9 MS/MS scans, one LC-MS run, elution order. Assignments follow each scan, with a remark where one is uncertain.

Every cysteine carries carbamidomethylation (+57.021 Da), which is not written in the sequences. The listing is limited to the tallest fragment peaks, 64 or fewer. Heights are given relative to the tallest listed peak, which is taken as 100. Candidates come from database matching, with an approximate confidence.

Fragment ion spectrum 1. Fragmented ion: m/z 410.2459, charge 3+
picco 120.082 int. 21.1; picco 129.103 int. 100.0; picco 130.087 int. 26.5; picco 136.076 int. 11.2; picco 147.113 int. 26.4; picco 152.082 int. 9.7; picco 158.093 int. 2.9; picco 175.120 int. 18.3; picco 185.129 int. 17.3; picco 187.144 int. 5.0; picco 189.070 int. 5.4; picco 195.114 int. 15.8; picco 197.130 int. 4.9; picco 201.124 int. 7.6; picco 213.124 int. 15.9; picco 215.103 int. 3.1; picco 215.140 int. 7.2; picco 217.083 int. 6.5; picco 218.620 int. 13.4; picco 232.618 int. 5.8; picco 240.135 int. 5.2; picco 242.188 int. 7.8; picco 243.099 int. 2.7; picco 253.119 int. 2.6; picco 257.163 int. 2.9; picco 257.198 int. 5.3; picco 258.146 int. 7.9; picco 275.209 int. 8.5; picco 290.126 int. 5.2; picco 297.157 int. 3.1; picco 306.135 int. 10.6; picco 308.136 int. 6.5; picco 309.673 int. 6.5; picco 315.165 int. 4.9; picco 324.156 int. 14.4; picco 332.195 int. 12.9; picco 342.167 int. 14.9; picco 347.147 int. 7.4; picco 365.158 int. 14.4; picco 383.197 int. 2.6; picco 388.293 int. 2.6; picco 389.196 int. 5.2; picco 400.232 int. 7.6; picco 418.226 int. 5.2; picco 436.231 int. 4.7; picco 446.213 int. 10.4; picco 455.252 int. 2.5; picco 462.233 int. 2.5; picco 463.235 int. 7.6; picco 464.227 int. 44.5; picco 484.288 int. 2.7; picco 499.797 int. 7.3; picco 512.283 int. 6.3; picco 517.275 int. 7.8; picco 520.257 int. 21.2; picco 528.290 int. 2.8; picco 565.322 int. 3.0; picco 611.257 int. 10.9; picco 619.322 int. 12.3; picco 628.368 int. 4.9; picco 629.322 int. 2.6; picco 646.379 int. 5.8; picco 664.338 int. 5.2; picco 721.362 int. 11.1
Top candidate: (+26)-VSELKEELKK
Conf.: highly likely, 85%
Runners-up: none
Error: +6.8 ppm
Intensity explained: 40%
Order taken from the database: V1-S2
Identified fragments:
  129.103 y_1-H2O+
  130.087 y_1-NH3+
  147.113 y_1+
  185.129 a_2+
  195.114 b_2-H2O+
  213.124 b_2+
  257.198 y_2-H2O+
  275.209 y_2+
  324.156 b_3-H2O+
  342.167 b_3+
  388.293 y_3+
  455.252 b_4+
  499.797 y_8-H2O++
  628.368 y_5-H2O+
  646.379 y_5+

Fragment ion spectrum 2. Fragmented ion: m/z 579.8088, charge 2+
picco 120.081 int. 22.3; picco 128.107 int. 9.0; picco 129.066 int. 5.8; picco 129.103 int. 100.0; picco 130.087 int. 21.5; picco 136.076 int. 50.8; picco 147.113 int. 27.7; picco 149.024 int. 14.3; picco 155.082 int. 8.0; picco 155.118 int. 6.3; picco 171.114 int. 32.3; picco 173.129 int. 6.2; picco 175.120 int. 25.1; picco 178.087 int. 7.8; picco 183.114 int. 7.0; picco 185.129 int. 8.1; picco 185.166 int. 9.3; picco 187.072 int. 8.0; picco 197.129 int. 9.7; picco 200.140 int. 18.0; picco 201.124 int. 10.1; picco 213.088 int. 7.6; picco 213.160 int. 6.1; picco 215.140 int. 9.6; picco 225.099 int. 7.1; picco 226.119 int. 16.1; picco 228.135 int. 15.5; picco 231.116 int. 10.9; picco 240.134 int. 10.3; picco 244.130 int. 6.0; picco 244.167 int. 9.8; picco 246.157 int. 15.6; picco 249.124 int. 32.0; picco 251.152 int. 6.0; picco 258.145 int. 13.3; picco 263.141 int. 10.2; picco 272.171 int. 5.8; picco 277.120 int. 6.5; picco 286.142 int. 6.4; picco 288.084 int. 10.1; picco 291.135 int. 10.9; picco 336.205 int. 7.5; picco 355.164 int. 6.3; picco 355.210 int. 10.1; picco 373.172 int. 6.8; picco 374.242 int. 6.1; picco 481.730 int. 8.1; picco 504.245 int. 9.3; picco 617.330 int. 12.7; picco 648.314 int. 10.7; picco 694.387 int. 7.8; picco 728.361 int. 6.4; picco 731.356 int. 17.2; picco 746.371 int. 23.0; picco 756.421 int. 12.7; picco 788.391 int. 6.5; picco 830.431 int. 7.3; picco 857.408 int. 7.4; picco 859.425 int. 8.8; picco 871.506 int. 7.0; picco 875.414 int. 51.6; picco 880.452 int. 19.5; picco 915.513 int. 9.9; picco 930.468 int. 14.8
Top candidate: (ac)-LKEELEEAR
Conf.: highly likely, 85%
Runners-up: none
Error: +8.8 ppm
Intensity explained: 18%
Order taken from the database: L1-K2
Identified fragments:
  128.107 a_1+
  175.120 y_1+
  246.157 y_2+
  504.245 y_4+
  617.330 y_5+
  728.361 y_6-H2O+
  746.371 y_6+
  857.408 y_7-H2O+
  875.414 y_7+

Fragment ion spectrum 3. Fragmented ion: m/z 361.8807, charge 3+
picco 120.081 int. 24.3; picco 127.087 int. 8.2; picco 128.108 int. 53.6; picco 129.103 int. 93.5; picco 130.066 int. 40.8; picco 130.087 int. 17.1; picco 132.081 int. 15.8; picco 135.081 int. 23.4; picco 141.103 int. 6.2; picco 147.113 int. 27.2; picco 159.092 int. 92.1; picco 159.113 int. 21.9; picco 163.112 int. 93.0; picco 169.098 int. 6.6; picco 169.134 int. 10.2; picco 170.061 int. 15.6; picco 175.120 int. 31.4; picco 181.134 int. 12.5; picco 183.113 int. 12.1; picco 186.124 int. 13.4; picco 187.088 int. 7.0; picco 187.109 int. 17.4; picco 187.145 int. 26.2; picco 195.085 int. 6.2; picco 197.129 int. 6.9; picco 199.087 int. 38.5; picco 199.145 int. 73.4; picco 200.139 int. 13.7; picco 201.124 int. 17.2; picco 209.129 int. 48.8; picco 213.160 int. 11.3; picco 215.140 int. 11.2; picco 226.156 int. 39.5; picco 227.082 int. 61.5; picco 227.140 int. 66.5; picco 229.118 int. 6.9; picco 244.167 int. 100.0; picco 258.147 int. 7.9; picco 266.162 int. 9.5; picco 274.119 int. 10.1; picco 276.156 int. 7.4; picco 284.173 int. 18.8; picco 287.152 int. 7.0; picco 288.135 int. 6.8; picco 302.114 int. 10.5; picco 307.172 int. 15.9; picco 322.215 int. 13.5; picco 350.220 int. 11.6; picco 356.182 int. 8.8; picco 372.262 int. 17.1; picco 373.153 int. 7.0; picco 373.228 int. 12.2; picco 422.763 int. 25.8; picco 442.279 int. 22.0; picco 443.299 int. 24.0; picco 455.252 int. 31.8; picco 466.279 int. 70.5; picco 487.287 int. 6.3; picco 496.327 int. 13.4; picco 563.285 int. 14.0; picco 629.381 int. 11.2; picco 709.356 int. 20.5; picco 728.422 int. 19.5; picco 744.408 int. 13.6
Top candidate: (+26)-VTLDWAKPK
Conf.: more likely than not, 80%
Runners-up: none
Identified fragments:
  129.103 y_1-H2O+
  130.087 y_1-NH3+
  147.113 y_1+
  159.092 Imm-W
  199.145 a_2+
  209.129 b_2-H2O+
  226.156 y_2-H2O+
  227.140 b_2+
  244.167 y_2+
  322.215 b_3-H2O+
  372.262 y_3+
  373.153 internal-DWA
  443.299 y_4+
  455.252 b_4+
  629.381 y_5+
  744.408 y_6+

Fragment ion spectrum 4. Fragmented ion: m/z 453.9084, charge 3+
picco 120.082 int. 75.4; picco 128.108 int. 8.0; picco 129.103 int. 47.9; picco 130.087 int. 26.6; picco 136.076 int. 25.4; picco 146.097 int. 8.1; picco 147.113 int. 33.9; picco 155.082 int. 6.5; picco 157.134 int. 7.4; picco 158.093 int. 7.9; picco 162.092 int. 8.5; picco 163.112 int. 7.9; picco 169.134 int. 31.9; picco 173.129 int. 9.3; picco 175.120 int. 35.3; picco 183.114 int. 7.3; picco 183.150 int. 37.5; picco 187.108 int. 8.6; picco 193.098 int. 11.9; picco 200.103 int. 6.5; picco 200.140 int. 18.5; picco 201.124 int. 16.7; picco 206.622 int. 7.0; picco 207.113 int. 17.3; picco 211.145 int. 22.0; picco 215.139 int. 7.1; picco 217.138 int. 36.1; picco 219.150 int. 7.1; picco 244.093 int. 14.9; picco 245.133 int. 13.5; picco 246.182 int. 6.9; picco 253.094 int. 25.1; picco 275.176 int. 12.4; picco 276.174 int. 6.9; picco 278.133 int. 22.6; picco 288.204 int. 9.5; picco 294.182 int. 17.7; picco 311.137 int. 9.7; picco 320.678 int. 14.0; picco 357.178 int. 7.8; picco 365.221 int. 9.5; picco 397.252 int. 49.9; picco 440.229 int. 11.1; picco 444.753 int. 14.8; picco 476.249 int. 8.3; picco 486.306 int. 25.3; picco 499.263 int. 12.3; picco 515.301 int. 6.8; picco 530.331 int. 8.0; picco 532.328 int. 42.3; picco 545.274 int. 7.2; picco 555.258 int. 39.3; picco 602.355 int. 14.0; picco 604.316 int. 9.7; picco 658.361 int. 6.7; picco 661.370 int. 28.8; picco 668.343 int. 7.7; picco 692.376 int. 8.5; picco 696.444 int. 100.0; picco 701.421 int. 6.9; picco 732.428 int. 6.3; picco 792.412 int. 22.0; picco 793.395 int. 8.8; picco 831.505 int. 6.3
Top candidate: (+26)-LYHDIAQQAFK
Conf.: highly likely, 85%
Runners-up: none
Error: +3.7 ppm
Intensity explained: 32%
Order taken from the database: L1-H3, A6-Q8
Identified fragments:
  120.082 Imm-F
  129.103 y_1-H2O+
  130.087 y_1-NH3+
  136.076 Imm-Y
  147.113 y_1+
  183.114 y_3++
  275.176 a_2+
  276.174 y_2-H2O+
  278.133 b_4++
  294.182 y_2+
  365.221 y_3+
  440.229 b_3+
  476.249 y_4-NH3+
  555.258 b_4+
  604.316 y_5-NH3+
  668.343 b_5+
  692.376 y_6+

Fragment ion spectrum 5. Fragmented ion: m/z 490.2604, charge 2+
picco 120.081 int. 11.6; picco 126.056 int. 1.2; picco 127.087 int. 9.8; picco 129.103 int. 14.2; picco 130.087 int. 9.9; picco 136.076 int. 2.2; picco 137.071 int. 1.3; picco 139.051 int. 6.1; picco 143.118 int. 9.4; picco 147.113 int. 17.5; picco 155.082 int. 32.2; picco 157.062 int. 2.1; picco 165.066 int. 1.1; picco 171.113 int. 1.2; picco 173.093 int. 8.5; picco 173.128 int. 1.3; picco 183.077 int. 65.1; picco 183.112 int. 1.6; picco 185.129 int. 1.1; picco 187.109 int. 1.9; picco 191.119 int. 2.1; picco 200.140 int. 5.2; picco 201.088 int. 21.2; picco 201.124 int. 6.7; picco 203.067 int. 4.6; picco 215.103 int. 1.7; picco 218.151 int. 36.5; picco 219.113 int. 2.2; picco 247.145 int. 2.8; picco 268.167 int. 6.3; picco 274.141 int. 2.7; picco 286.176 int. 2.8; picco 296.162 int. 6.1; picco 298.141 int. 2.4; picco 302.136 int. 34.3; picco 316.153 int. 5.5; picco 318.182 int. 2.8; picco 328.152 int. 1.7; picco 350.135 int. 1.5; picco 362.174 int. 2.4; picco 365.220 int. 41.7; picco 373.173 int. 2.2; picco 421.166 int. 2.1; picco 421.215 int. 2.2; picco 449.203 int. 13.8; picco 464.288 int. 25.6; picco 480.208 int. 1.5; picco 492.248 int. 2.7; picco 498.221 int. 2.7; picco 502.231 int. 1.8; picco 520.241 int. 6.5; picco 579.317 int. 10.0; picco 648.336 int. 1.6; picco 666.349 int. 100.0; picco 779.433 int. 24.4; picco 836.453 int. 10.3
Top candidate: AQ(deam)TAELFAK
Conf.: almost certain, 99%
Runners-up: none
Error: +4.1 ppm
Intensity explained: 51%
Order taken from the database: A1-Q2, E5-L6
Identified fragments:
  120.081 Imm-F
  129.103 y_1-H2O+
  130.087 y_1-NH3+
  147.113 y_1+
  173.093 a_2+
  183.077 b_2-H2O+
  191.119 internal-FA-CO
  200.140 y_2-H2O+
  201.088 b_2+
  201.124 y_2-NH3+
  218.151 y_2+
  219.113 internal-FA
  274.141 a_3+
  302.136 b_3+
  365.220 y_3+
  373.173 b_4+
  779.433 y_7+

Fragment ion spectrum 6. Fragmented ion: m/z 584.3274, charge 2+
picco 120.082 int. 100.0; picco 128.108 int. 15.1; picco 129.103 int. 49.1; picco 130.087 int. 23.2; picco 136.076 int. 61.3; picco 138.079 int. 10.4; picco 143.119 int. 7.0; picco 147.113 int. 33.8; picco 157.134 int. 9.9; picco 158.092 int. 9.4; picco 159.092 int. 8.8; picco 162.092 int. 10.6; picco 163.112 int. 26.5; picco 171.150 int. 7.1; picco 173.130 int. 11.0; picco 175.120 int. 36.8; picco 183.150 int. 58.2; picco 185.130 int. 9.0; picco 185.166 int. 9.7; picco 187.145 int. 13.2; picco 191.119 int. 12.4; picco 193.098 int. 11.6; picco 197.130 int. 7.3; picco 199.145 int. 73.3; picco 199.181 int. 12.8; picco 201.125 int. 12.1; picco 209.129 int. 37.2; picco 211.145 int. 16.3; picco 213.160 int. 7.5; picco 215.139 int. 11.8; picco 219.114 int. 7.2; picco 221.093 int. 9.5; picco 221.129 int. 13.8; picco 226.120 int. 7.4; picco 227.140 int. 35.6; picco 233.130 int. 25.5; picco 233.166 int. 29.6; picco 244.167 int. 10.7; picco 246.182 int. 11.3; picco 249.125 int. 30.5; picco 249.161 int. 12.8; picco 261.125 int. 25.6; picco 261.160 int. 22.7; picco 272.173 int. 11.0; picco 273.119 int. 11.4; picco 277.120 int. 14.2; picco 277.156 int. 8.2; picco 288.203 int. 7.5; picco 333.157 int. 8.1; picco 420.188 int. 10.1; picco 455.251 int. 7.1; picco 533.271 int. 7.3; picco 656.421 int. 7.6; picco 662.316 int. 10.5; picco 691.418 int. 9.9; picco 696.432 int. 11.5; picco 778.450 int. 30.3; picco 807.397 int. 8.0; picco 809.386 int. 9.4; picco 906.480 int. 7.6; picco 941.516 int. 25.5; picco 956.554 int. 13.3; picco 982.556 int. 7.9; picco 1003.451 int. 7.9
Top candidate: (+26)-ISYSGQFLVK
Conf.: highly likely, 85%
Runners-up: none
Error: +5.7 ppm
Intensity explained: 45%
Order taken from the database: I1-S2, G5-Q6
Identified fragments:
  120.082 Imm-F
  129.103 y_1-H2O+
  130.087 y_1-NH3+
  136.076 Imm-Y
  147.113 y_1+
  199.145 a_2+
  209.129 b_2-H2O+
  227.140 b_2+
  246.182 y_2+
  273.119 internal-SGQ
  333.157 internal-GQF
  420.188 internal-SGQF
  662.316 b_6+
  691.418 y_6+
  778.450 y_7+
  809.386 b_7+
  941.516 y_8+

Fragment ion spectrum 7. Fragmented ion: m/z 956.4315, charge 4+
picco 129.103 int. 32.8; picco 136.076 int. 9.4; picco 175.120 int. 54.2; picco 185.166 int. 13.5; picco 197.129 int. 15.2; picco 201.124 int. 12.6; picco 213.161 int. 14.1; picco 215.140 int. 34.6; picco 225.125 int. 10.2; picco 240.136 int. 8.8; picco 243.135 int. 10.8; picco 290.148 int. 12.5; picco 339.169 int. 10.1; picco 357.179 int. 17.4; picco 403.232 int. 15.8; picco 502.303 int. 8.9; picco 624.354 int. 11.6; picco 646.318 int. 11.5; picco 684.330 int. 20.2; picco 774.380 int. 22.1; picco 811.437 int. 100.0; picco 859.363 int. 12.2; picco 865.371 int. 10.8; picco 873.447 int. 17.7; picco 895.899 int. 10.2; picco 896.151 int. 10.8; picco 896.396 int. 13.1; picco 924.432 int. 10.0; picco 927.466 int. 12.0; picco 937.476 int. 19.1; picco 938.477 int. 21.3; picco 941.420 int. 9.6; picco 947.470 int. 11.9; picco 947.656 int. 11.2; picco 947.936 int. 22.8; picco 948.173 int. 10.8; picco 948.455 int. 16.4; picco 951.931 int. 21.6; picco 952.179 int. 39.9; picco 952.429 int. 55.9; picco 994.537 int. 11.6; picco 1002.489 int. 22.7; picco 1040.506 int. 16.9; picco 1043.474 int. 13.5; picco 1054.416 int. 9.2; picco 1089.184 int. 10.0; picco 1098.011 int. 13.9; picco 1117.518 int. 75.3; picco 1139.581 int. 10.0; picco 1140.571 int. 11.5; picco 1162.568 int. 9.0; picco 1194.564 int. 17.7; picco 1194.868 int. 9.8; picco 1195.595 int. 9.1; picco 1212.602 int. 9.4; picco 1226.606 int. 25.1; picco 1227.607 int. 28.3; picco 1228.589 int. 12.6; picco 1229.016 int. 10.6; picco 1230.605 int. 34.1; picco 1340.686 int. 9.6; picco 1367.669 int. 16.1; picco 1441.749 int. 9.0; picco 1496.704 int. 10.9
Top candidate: ELNSN(deam)HDGADETSEKEQQEAIEHIDEVQNEIDR
Conf.: more likely than not, 80%
Runners-up: none
Identified fragments:
  175.120 y_1+
  215.140 a_2+
  225.125 b_2-H2O+
  243.135 b_2+
  290.148 y_2+
  339.169 b_3-H2O+
  357.179 b_3+
  403.232 y_3+
  646.318 y_5+
  684.330 y_11++
  774.380 y_6+
  873.447 y_7+
  895.899 y_31++++
  896.151 y_31++++ M+1
  896.396 y_31++++ M+2
  951.931 prec-H2O++++
  952.179 prec-NH3++++
  952.429 prec-NH3++++ M+1
  1002.489 y_8+
  1054.416 b_10+
  1098.011 y_18++
  1117.518 y_9+
  1212.602 y_10-H2O+
  1230.605 y_10+
  1367.669 y_11+
  1496.704 y_12+

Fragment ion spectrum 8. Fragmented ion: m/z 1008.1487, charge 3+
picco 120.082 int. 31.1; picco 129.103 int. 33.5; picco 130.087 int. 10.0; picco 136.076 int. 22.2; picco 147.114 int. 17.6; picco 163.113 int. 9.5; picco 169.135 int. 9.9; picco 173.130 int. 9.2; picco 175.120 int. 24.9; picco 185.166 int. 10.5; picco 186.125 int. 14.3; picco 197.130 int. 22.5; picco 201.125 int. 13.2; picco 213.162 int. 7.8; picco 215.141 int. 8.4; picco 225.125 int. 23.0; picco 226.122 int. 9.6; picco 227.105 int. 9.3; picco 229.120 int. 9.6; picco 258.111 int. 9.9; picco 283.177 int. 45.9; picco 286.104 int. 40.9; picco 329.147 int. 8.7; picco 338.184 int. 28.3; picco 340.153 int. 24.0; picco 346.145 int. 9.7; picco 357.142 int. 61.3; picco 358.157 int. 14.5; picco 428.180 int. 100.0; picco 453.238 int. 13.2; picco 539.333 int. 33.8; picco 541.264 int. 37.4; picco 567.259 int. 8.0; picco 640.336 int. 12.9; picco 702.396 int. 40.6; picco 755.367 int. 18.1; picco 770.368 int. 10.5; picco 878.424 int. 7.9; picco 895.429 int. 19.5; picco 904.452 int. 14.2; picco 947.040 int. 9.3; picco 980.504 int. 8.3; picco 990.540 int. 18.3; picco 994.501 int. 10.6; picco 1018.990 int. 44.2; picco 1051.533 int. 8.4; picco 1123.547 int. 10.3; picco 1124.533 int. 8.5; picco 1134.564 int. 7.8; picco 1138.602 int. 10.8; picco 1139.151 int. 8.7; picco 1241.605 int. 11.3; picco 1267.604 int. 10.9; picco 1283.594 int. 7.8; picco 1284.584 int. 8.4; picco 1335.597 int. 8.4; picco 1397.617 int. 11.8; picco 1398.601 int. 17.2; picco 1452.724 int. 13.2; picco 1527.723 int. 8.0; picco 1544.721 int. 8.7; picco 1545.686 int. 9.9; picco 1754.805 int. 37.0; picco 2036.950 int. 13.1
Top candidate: none found

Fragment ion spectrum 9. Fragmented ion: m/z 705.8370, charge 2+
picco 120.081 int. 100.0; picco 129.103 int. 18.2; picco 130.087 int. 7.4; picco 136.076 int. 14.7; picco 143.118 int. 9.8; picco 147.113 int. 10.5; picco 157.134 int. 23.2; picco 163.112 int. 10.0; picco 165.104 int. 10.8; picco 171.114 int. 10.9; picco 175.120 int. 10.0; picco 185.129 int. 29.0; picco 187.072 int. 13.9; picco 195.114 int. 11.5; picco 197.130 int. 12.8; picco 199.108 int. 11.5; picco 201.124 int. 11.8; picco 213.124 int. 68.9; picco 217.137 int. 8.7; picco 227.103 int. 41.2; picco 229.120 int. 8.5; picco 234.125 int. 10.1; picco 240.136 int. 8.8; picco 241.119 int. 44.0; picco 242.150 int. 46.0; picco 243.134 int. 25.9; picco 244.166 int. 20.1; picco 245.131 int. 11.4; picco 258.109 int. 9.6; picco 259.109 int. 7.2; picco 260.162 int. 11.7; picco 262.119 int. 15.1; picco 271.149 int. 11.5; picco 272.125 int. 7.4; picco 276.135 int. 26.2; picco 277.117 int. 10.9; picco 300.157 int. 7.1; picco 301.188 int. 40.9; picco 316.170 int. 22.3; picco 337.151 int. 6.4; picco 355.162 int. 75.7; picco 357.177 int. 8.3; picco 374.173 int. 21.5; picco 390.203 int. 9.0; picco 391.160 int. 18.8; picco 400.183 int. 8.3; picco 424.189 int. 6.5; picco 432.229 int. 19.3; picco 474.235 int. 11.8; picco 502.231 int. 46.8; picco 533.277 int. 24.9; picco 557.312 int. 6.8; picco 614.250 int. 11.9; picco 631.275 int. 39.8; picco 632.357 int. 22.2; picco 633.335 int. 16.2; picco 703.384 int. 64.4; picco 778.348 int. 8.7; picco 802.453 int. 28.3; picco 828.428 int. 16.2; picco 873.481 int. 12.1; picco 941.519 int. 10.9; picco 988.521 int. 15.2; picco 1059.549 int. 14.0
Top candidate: (+26)-DVNFEFPEFQL
Conf.: highly likely, 90%
Runners-up: none
Error: +6.5 ppm
Intensity explained: 41%
Order taken from the database: D1-V2, P7-F9, Q10-L11
Identified fragments:
  120.081 Imm-F
  213.124 a_2+
  241.119 b_2+
  242.150 y_2-H2O+
  243.134 y_2-NH3+
  260.162 y_2+
  337.151 b_3-H2O+
  355.162 b_3+
  374.173 internal-EFP
  390.203 y_3-NH3+
  424.189 internal-FEF
  474.235 a_4+
  502.231 b_4+
  614.250 b_5-NH3+
  631.275 b_5+
  778.348 b_6+

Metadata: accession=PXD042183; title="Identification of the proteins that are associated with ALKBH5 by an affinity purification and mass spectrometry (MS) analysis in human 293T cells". Origin (species): Homo sapiens. Experimental condition: strain: HEK293T; material: nuclear extract; genotype: overexpression of HA-tagged ALKBH5; treatment: anti-HA affinity purification (bait HA-ALKBH5); medium: DMEM with 10% fetal bovine serum; extract: anti-HA immunoprecipitate, in-gel. Cleaved with trypsin. MS instrument: Q Exactive | fragmentation: HCD.